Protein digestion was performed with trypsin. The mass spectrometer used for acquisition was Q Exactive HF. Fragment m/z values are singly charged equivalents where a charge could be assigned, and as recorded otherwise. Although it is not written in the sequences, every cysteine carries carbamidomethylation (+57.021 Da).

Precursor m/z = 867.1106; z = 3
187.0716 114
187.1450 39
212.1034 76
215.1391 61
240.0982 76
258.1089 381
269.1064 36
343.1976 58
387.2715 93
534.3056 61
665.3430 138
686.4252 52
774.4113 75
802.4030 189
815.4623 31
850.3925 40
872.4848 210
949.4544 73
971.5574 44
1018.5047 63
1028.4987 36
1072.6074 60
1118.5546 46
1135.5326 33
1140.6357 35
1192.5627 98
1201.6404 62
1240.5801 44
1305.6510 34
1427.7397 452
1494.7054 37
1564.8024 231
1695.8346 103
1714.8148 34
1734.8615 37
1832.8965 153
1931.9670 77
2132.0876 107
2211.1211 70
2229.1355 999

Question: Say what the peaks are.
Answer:
b2 187.0716
b3-18 240.0982
b3 258.1089
HM internal 269.1064
y3 387.2715
PSLVH internal 534.3056
PSLVHM internal 665.3430
y6 686.4252
y7 815.4623
y8 872.4848
y9 971.5574
y10 1072.6074
y11 1201.6404
y13 1427.7397
y14 1564.8024
y15 1695.8346
y16 1832.8965
y17 1931.9670
y19 2132.0876
y20-18 2211.1211
y20 2229.1355

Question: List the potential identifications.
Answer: EGALPSLVHMHPEETVGEAIDVLR
How sure: very strong

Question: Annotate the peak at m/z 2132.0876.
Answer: The identity of the m/z 2132.0876 peak is y19: the last 19 residues (SLVHMHPEETVGEAIDVLR), charge 1+.

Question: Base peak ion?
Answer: m/z 2229.1355, ion y20, the last 20 residues (PSLVHMHPEETVGEAIDVLR), charge 1+.

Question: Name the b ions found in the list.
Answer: b2 and b3.